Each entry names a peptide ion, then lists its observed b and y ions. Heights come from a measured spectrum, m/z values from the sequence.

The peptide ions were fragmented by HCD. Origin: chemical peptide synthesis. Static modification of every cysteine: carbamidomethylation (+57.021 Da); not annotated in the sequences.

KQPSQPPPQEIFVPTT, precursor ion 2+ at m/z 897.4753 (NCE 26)
120.0655 2 = y1
221.1132 47 = y2
257.1608 13 = b2
318.1660 1000 = y3
354.2136 3 = b3
417.2344 79 = y4
494.7642 7 = b9²⁺
559.2855 86 = b10²⁺
564.3028 9 = y5
569.3042 140 = b5
615.8275 132 = b11²⁺
666.3569 30 = b6
689.3617 182 = b12²⁺
738.8959 239 = b13²⁺
763.4097 9 = b7
787.4223 18 = b14²⁺
837.9461 20 = b15²⁺
988.5211 10 = b9
1117.5636 25 = b10
1128.5935 12 = y10
1225.6464 66 = y11
1230.6477 40 = b11
1377.7162 40 = b12
1476.7845 144 = b13

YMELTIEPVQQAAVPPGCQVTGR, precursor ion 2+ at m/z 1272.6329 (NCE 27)
175.1190 2 = y1
232.1404 9 = y2
295.1111 5 = b2
333.1881 12 = y3
424.1537 18 = b3
432.2565 5 = y4
537.2377 14 = b4
560.3151 5 = y5
638.2854 20 = b5
720.3458 2 = y6
751.3695 14 = b6
777.3672 11 = y7
832.9305 6 = y16²⁺
874.4200 26 = y8
880.4121 30 = b7
897.4518 6 = y17²⁺
971.4727 1000 = y9
977.4648 3 = b8
1070.5411 49 = y10
1076.5332 9 = b9
1141.5782 35 = y11
1204.5918 8 = b10
1212.6154 31 = y12
1332.6504 11 = b11
1340.6740 21 = y13
1403.6875 10 = b12
1468.7325 15 = y14
1474.7246 14 = b13
1573.7931 32 = b14
1664.8538 65 = y16
1793.8962 18 = y17

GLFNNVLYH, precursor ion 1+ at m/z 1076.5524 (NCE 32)
156.0768 1000 = y1
171.1128 33 = b2
318.1812 90 = b3
319.1401 668 = y2
432.2242 463 = y3
531.2925 116 = y4
546.2671 167 = b5
645.3355 412 = y5
758.4196 100 = b7
759.3784 47 = y6
906.4468 35 = y7
921.4828 41 = b8